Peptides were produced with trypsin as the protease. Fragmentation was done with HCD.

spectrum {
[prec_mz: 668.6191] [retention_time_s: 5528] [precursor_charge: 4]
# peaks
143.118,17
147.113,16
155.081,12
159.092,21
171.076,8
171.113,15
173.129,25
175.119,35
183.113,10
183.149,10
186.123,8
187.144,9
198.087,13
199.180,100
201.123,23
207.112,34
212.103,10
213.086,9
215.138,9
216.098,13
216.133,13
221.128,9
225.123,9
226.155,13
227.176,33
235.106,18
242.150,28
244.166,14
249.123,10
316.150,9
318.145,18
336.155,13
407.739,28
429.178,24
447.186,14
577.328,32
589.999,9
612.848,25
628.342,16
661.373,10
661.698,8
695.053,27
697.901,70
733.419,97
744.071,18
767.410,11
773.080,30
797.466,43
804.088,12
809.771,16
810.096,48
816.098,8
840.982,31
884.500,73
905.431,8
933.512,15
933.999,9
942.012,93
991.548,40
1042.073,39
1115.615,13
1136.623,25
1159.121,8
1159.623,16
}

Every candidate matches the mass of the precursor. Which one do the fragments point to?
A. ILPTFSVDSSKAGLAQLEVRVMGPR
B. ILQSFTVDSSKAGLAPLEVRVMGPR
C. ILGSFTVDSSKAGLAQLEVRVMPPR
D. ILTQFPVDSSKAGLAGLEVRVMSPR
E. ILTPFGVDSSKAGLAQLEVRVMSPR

Answer: B
How many b and y ions does each candidate match? 4 for A, 21 for B, 4 for C, 4 for D and 4 for E.

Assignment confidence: 99%
Peak annotations: 143.118: int. GL-CO, 155.081: int. GP, 171.113: int. GL, 173.129: int. TV-CO, 175.119: y1+, 183.113: int. TV-H2O, 198.087: int. QS-H2O, 199.180: a2+, 201.123: int. TV, 207.112: int. SF-CO, 216.098: int. QS, 216.133: int. SK, 221.128: int. FT-CO, 227.176: b2+, 235.106: int. SF, 242.150: int. LQ, 249.123: int. FT, 316.150: int. TVD, 318.145: int. SFT-H2O, 336.155: int. SFT, 407.739: y7++, 577.328: y10++, 589.999: y17+++, 612.848: y11++, 628.342: y18+++, 661.373: y19+++, 695.053: y20+++, 697.901: y13++, 733.419: y14++, 744.071: y21+++, 773.080: y22+++, 797.466: y15++, 840.982: y16++, 884.500: y17++, 942.012: y18++, 991.548: y19++, 1042.073: y20++, 1115.615: y21++, 1136.623: y10-NH3+, 1159.121: y22++, 1159.623: y22++ iso1